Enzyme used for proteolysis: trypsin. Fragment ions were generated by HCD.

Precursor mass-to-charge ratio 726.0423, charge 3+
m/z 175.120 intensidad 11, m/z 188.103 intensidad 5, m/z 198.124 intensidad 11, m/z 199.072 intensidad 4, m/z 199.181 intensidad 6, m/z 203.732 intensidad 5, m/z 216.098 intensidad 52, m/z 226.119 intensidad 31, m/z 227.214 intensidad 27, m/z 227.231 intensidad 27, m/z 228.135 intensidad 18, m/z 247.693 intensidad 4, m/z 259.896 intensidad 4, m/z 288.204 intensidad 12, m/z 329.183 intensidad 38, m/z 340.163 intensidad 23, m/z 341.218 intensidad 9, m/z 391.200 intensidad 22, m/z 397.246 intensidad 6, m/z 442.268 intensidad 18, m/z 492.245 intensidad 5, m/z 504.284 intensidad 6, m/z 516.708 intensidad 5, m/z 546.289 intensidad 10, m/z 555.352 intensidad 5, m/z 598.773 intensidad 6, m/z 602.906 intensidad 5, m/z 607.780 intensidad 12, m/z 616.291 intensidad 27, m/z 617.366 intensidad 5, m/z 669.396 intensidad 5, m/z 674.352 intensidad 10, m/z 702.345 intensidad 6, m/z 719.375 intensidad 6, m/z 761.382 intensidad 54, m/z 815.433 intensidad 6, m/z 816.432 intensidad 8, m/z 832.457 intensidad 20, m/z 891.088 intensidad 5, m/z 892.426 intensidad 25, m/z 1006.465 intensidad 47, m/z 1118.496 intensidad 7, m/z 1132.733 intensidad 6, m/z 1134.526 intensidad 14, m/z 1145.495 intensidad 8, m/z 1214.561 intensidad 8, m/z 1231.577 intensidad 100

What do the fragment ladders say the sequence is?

The precursor ion (m/z 726.0423, charge 3+) has a neutral mass of 2175.105 Da.

The y ladder begins at 19.018 (water plus a proton) and is read from the C-terminus:
y1 175.120: +156.102 = R
y2 288.204: +113.084 = L/I
y4 546.289: +258.085 = a gap consistent with E + E
y5 674.352: +128.063 = Q
y6 761.382: +87.030 = S
y7 892.426: +131.044 = M
y8 1006.465: +114.039 = N
y9 1134.526: +128.061 = Q
y10 1231.577: +97.051 = P
Step from the final y ion to the whole peptide (MH+): 944.54 = an unread stretch

Stepping through the b ions from the N-terminus, beginning from a proton (1.007):
b2 216.098: +215.091 = a gap (could be N + T, or Q + S, in either order)
b3 329.183: +113.085 = L/I
b4 442.268: +113.085 = L/I
b5 555.352: +113.084 = L/I
b6 669.396: +114.044 = N
b7 832.457: +163.061 = Y

Joining the ladders at b 832.457 and y 1231.577: 113.09 = L/I

Together the steps give {215.091}LLLNYLPQNMSQ{258.085}LR, with each open stretch written as its mass. I and L are not distinguished.

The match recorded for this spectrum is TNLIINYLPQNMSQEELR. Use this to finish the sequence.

215.091 = TN (calculated 215.091)
258.085 = EE (calculated 258.085)
Its calculated mass is 2175.099 Da, and the precursor gives 2175.105.

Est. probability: 0.99
Annotation: y1 at 175.12 | a2 at 188.10 | int PQ-28 at 198.12 | b2-17 at 199.07 | b2 at 216.10 | int PQ at 226.12 | int NL at 228.14 | y2 at 288.20 | b3 at 329.18 | int PQN at 340.16 | int NLI at 341.22 | int INY at 391.20 | b4 at 442.27 | int IINY at 504.28 | y4 at 546.29 | b5 at 555.35 | y10-17(2+) at 607.78 | y10(2+) at 616.29 | b6 at 669.40 | y5 at 674.35 | y6 at 761.38 | b7-17 at 815.43 | b7 at 832.46 | y7 at 892.43 | y8 at 1006.47 | y9 at 1134.53 | y10-17 at 1214.56 | y10 at 1231.58